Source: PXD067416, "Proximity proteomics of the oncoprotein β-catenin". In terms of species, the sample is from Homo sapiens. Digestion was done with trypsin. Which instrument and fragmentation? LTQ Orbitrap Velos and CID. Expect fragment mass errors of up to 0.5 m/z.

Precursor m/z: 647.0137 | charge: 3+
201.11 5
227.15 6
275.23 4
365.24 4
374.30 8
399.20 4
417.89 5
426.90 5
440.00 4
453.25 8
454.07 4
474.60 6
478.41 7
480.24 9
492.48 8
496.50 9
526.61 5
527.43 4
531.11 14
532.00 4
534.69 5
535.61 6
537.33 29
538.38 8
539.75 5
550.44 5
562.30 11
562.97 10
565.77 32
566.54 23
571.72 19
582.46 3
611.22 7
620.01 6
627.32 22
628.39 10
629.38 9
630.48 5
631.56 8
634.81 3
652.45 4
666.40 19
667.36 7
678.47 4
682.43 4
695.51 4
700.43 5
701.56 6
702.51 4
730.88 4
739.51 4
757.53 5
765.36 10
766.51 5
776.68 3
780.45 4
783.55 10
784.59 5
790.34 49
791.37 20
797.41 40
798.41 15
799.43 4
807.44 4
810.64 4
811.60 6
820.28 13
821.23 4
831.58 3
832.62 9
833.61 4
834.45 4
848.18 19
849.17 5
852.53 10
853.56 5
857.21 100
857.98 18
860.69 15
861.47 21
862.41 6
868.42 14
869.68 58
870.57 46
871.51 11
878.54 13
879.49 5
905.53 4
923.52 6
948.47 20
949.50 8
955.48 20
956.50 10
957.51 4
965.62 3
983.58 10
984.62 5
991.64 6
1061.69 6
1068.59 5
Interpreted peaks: y3 = 365.24, y4 = 480.24, y5 = 627.32, y6 = 790.34, y7 = 861.47, y8 = 948.47, y11 2+ = 631.56, y12 2+ = 695.51, y15 2+ = 857.21, b2 = 227.15, b5 = 550.44, b6 = 678.47, b7 = 807.44, b8 = 878.54, b9 = 991.64, b9 2+ = 496.50, b10-H2O 2+ or y9 2+ = 531.11, y5 13C = 628.39, y6 13C = 791.37, y7 13C = 862.41, b8 13C = 879.49, y8 13C = 949.50
Shortlist:
1) LLPLLQEALSAYFDSMK - 99%
Modified residues: none; Chemical formula: C90H143N19O26S; Monoisotopic mass: 1938.0172 Da; Matched intensity: 32%; Bond coverage: 11 of 16; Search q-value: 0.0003; Source protein: Exopolyphosphatase PRUNE1 (PRUNE1, Q86TP1); Protein positions: 351-367; Taxon: Homo sapiens; Order not shown by the fragments: P3-L5, S15-K17